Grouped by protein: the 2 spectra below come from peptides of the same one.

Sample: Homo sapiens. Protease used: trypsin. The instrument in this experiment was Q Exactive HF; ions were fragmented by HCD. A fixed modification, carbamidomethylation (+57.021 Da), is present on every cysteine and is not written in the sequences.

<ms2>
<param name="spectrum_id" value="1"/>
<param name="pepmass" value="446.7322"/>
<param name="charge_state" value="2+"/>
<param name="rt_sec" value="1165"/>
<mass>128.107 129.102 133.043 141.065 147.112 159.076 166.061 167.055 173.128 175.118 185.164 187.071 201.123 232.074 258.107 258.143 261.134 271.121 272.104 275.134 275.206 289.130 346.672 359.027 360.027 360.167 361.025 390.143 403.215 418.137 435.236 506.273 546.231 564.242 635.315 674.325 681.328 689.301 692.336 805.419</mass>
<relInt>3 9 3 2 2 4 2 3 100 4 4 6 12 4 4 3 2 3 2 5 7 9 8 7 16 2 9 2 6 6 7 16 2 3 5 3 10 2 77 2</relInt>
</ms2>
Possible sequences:
* SLGEACKK - 99%
Explained peaks: y1-H2O = 129.102, immonium C(cam) = 133.043, y1 = 147.112, internal-GE-CO = 159.076, a2 = 173.128, internal-GE = 187.071, b2 = 201.123, internal-AC = 232.074, internal-GEA = 258.107, b3 = 258.143, y2 = 275.206, internal-CK = 289.130, y6++ = 346.672, internal-ACK = 360.167, y7++ = 403.215, internal-GEAC = 418.137, y3 = 435.236, y4 = 506.273, y5 = 635.315, y6-H2O = 674.325, y6 = 692.336, y7 = 805.419

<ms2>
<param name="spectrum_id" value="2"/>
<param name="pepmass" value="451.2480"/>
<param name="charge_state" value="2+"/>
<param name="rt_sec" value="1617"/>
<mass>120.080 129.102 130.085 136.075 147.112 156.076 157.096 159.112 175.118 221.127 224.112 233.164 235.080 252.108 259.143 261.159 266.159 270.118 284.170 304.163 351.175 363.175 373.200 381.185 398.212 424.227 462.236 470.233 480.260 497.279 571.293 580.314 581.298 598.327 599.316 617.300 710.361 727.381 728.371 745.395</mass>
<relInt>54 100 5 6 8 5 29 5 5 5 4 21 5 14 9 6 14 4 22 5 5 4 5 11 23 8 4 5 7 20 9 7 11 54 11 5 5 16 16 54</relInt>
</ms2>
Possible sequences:
* (carb)-IFTVNHK - 85%
Explained peaks: immonium F = 120.080, a1 = 129.102, y1-NH3 = 130.085, y1 = 147.112, b1 = 157.096, internal-NH-CO = 224.112, internal-NH = 252.108, y2-H2O = 266.159, y2 = 284.170, b2 = 304.163, internal-VNH = 351.175, y6++ = 373.200, y3-NH3 = 381.185, y3 = 398.212, internal-FTVN = 462.236, y4 = 497.279, y5-H2O = 580.314, y5-NH3 = 581.298, y5 = 598.327, y6-H2O = 727.381, y6-NH3 = 728.371, y6 = 745.395

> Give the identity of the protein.
Complement C3 (C3, P01024).